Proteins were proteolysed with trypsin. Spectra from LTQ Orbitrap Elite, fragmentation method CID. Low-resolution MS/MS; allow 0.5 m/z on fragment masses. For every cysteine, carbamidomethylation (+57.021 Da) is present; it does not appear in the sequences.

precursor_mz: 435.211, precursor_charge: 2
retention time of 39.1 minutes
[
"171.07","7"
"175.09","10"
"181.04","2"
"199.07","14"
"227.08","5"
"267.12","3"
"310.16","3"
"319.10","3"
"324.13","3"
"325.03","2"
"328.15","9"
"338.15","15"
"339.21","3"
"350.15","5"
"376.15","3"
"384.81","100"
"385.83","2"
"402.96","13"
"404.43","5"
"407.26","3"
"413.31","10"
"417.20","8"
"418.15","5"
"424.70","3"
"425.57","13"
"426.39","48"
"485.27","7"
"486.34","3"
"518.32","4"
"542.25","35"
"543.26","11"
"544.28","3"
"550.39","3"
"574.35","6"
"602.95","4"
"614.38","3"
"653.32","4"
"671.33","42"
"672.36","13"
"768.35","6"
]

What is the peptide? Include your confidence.
TPEGFYR
Probability: 99%

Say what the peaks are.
{"y1": 175.09, "y2": 338.15, "y3": 485.27, "y4": 542.25, "y5": 671.33, "y6": 768.35, "y6++": 384.81, "b2": 199.07, "b3": 328.15, "y5-H2O": 653.32, "b2-H2O": 181.04, "b3-H2O": 310.16, "a2": 171.07, "p-H2O++": 426.39, "y3 isotope": 486.34, "y4 isotope": 543.26, "y5 isotope": 672.36}